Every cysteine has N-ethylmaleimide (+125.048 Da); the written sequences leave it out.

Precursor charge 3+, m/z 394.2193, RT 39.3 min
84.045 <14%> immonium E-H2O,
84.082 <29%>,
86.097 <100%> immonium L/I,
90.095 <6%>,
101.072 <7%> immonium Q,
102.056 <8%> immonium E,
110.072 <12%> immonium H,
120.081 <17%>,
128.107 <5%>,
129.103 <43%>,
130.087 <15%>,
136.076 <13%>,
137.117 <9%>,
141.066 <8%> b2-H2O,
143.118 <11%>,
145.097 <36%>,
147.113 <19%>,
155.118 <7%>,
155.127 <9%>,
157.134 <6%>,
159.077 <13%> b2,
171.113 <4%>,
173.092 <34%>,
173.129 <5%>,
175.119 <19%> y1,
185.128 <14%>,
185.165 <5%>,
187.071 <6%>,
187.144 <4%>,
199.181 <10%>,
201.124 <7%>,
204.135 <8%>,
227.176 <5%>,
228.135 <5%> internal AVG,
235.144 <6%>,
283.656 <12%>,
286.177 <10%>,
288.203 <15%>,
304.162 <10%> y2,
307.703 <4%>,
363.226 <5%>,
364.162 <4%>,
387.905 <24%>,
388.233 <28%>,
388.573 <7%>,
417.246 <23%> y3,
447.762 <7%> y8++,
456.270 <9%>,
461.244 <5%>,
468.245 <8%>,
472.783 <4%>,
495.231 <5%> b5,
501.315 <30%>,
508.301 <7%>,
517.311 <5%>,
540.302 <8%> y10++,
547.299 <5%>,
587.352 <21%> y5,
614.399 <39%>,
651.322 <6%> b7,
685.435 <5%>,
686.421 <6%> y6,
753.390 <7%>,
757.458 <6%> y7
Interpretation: TGQHAVGLLER
Conf.: confident
PTMs: none
Calculated monoisotopic mass: 1179.6360 Da
Share of listed intensity explained: 33%
Species: Drosophila melanogaster
Precursor neutral mass: 1179.636 Da
Residues the ladder does not order: none

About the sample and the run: The analysed material came from Drosophila melanogaster. Conditions of this sample: strain: S2R+; material: cells; silac mix: Hakai knockdown (heavy) vs lacZ control knockdown (light), forward. Digestion enzyme: trypsin. Instrument and fragmentation method: Q Exactive Plus, HCD.